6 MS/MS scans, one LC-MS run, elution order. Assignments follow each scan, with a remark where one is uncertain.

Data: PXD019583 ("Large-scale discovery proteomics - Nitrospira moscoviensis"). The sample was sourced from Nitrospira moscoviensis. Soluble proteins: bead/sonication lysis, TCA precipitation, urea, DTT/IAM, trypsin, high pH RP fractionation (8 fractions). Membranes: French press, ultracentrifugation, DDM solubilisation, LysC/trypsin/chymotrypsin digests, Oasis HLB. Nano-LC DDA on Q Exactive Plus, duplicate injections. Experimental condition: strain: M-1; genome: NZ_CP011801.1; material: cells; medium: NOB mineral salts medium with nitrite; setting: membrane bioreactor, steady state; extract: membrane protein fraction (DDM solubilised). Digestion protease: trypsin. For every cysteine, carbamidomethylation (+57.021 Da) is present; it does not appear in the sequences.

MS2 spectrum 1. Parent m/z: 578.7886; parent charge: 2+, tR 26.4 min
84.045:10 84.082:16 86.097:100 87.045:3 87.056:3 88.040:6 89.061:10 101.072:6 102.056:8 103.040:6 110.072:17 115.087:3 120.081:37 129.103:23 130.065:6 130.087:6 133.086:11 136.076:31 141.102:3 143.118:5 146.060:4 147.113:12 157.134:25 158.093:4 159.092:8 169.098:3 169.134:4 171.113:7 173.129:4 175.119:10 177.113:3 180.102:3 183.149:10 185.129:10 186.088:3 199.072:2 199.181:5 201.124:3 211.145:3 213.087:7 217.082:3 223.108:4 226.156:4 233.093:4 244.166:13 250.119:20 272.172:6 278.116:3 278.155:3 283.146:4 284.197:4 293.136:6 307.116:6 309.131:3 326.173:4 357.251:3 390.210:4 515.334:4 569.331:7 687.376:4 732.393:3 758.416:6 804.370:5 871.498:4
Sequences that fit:
#1 NYFYPDLPK: 0.99
Mods: none | Calculated mass: 1155.5601 Da | Precursor neutral mass: 1155.563 Da | Residues the ladder does not order: N1-Y2, P5-D6
Peaks accounted for:
84.045 10 ?
84.082 16 imm K-17
86.097 100 imm L/I
87.045 3 ?
87.056 3 a1
88.040 6 imm D
89.061 10 ?
101.072 6 ?
102.056 8 ?
103.040 6 ?
110.072 17 ?
115.087 3 ?
120.081 37 imm F
129.103 23 y1-18
130.065 6 ?
130.087 6 y1-17
133.086 11 ?
136.076 31 imm Y
141.102 3 ?
143.118 5 ?
146.060 4 ?
147.113 12 y1
157.134 25 ?
158.093 4 ?
159.092 8 ?
169.098 3 ?
169.134 4 ?
171.113 7 ?
173.129 4 ?
175.119 10 ?
177.113 3 ?
180.102 3 ?
183.149 10 int. LP-28
185.129 10 ?
186.088 3 ?
199.072 2 ?
199.181 5 ?
201.124 3 ?
211.145 3 int. LP
213.087 7 int. PD
217.082 3 ?
223.108 4 ?
226.156 4 y2-18
233.093 4 ?
244.166 13 y2
250.119 20 a2
272.172 6 ?
278.116 3 b2
278.155 3 ?
283.146 4 ?
284.197 4 ?
293.136 6 ?
307.116 6 ?
309.131 3 ?
326.173 4 int. PDL
357.251 3 y3
390.210 4 ?
515.334 4 ?
569.331 7 y5
687.376 4 ?
732.393 3 y6
758.416 6 ?
804.370 5 ?
871.498 4 ?

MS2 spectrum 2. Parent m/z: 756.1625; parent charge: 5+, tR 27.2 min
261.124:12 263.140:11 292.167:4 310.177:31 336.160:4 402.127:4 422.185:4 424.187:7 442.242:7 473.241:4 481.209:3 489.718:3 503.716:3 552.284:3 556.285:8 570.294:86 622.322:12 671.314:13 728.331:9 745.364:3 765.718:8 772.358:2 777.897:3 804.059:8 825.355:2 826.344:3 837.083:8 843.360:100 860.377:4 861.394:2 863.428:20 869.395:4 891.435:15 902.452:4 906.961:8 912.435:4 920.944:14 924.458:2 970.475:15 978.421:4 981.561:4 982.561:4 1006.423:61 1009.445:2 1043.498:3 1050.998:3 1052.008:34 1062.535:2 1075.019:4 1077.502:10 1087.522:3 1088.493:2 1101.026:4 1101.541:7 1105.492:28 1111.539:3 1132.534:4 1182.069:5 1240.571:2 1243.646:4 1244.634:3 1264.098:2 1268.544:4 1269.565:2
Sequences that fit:
#1 DRGINDGDYVYVDGNPVDRPYRGWKPSDPYYK: 0.99
Mods: none | Calculated mass: 3775.7655 Da | Precursor neutral mass: 3775.776 Da | Residues the ladder does not order: D1-I4, G14-N15, P16-D18, R19-P26, S27-D28, Y31-K32
Peaks accounted for:
261.124 12 int. PY
263.140 11 int. YV
292.167 4 y2-18
310.177 31 y2
336.160 4 b6^2+
402.127 4 int. NDGD
422.185 4 b8^2+
424.187 7 int. PYY
442.242 7 b4
473.241 4 y3
481.209 3 ?
489.718 3 ?
503.716 3 b9^2+
552.284 3 y4-18
556.285 8 b5
570.294 86 y4
622.322 12 ?
671.314 13 b6
728.331 9 b7
745.364 3 ?
765.718 8 y19^3+
772.358 2 y6
777.897 3 ?
804.059 8 y20^3+
825.355 2 b8-18
826.344 3 ?
837.083 8 y21^3+
843.360 100 b8
860.377 4 ?
861.394 2 ?
863.428 20 ?
869.395 4 ?
891.435 15 y22^3+
902.452 4 ?
906.961 8 y14^2+
912.435 4 ?
920.944 14 ?
924.458 2 y23^3+
970.475 15 ?
978.421 4 ?
981.561 4 ?
982.561 4 ?
1006.423 61 b9
1009.445 2 ?
1043.498 3 ?
1050.998 3 ?
1052.008 34 ?
1062.535 2 y17^2+
1075.019 4 ?
1077.502 10 a10
1087.522 3 ?
1088.493 2 ?
1101.026 4 ?
1101.541 7 ?
1105.492 28 b10
1111.539 3 ?
1132.534 4 ?
1182.069 5 ?
1240.571 2 ?
1243.646 4 ?
1244.634 3 ?
1264.098 2 ?
1268.544 4 ?
1269.565 2 ?

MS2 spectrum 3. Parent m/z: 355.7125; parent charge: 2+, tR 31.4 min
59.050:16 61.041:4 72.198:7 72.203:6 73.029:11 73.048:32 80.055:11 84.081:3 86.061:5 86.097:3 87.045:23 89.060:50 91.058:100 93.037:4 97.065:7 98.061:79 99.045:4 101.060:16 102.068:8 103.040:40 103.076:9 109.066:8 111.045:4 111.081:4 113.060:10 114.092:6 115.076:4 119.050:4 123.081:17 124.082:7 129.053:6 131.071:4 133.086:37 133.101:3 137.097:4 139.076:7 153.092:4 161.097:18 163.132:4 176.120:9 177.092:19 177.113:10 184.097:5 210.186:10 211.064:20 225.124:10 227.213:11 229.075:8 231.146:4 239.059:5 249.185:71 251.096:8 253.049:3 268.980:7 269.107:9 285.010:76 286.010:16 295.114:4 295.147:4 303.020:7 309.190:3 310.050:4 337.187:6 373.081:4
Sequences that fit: none found
Precursor neutral mass: 709.410 Da

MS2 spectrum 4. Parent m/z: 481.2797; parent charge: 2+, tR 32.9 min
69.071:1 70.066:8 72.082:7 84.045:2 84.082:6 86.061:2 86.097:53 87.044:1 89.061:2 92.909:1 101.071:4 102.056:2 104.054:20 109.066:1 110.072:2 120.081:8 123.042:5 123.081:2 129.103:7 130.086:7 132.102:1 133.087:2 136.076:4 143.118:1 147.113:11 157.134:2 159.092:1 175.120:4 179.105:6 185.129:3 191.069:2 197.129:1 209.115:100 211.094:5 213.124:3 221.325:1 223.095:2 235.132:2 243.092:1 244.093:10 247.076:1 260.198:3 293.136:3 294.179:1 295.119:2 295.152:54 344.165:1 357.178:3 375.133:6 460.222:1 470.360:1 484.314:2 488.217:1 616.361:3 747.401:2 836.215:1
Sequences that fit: no confident match
Precursor neutral mass: 960.545 Da

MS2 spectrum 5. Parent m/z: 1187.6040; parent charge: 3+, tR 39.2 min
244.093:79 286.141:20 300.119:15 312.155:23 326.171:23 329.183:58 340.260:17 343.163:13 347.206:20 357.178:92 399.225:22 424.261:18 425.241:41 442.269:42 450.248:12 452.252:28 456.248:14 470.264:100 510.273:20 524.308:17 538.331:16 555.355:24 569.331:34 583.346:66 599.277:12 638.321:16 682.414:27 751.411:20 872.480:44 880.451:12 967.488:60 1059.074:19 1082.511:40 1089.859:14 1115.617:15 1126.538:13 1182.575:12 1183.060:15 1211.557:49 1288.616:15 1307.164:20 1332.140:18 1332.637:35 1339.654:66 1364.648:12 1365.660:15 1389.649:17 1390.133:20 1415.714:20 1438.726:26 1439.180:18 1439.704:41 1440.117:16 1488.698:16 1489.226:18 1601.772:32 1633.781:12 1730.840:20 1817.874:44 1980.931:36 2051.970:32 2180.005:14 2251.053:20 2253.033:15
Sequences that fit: unknown
Precursor neutral mass: 3559.790 Da

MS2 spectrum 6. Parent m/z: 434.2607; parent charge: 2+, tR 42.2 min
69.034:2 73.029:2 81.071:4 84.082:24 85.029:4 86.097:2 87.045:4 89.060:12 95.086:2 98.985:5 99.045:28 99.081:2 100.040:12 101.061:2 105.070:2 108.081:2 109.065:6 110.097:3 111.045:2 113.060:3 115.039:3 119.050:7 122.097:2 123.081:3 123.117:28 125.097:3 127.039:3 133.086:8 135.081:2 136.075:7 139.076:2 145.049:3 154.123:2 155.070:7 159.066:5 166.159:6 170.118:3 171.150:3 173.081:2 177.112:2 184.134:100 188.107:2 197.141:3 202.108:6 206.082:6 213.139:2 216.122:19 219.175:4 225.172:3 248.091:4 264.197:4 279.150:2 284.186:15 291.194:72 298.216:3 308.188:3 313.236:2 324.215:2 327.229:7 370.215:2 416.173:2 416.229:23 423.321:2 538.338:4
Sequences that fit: no peptide assigned
Precursor neutral mass: 866.507 Da